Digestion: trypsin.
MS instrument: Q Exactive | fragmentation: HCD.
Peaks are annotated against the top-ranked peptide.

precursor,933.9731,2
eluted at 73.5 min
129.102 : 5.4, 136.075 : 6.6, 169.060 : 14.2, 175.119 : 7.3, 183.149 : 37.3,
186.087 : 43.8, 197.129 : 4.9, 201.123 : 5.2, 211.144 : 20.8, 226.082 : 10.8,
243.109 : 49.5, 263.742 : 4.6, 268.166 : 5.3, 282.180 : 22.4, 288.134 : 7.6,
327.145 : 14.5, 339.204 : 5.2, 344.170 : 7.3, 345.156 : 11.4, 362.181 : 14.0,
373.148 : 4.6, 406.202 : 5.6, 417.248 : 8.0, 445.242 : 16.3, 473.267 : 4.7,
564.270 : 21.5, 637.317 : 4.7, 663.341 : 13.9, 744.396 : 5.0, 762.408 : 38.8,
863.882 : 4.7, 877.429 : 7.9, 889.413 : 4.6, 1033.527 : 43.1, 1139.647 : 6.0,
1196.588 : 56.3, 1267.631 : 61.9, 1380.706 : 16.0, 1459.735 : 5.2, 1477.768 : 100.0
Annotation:
175.119: y1 +R
406.202: y4 +GSS
564.270: y6 +GT
663.341: y7 +V
762.408: y8 +V
877.429: y9 +D
1033.527: y11 +VG
1196.588: y12 +Y
1267.631: y13 +A
1380.706: y14 +I
1477.768: y15 +P
186.087: b2 +GQ
243.109: b3 +G
744.396: y8-H2O
1459.735: y15-H2O
169.060: b2-NH3
226.082: b3-NH3
373.148: b4-NH3
183.149: int. PI-CO
211.144: int. PI
282.180: int. PIA
445.242: int. PIAY
136.075: Y immonium
ID: GQGFPIAYVGDVVGTGSSR
Probability correct: 0.99
Alternatives: n/a
Elemental formula: C82H127N23O27; Monoisotopic mass: 1865.9272 Da; Intensity explained: 84%; Order not fixed by the main ion series: G1-Q2, V9-G10, G14-T15, G16-S18